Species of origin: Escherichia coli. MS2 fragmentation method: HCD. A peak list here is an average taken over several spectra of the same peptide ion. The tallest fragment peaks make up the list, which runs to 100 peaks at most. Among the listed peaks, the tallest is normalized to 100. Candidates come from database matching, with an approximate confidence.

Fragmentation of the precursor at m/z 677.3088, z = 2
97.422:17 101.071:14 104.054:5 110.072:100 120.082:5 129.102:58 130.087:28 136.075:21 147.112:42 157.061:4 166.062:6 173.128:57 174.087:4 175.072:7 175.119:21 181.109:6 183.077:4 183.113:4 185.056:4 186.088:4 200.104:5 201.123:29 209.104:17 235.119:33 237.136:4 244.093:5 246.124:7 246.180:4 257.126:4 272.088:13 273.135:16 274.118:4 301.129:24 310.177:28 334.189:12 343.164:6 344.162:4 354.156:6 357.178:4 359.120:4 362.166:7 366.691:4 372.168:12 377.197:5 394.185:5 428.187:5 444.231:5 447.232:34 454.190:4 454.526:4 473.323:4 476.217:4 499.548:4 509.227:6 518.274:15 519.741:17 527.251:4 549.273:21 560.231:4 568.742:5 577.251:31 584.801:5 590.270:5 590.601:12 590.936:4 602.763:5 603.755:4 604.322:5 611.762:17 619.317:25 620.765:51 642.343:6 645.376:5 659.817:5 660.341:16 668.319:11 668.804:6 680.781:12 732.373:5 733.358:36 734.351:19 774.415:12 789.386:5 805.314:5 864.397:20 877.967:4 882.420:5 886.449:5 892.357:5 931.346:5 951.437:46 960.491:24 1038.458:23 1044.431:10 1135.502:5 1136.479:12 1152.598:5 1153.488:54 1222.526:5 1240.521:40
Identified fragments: 104.054 Imm-M, 110.072 Imm-H, 129.102 y1-H2O+, 130.087 y1-NH3+, 136.075 Imm-Y, 147.112 y1+, 157.061 internal SS-H2O, 173.128 a2+, 175.072 internal SS, 181.109 internal AH-CO, 183.113 b2-H2O+, 201.123 b2+, 209.104 internal AH, 273.135 internal HY-CO, 301.129 internal HY, 310.177 y2+, 372.168 internal AHY, 447.232 y3+, 476.217 y8++, 518.274 y4+, 519.741 y9++, 568.742 y10-NH3++, 577.251 y10++, 611.762 y11-H2O++, 619.317 y5+, 620.765 y11++, 668.804 precursor-NH3++, 733.358 y6+, 734.351 y6+ isotope, 864.397 y7+, 951.437 y8+, 1038.458 y9+, 1044.431 b10+, 1136.479 y10-NH3+, 1153.488 y10+, 1222.526 y11-H2O+, 1240.521 y11+
Ranking: {"LSN[Deamidated]SSMNTAHYK": "99%"}
PTMs: deamidation on N3
Elemental formula: C56H88N16O21S
Monoisotopic mass: 1352.6031 Da
Protein match: Periplasmic oligopeptide-binding protein OppA (oppA, P23843)
Residues the ladder does not order: none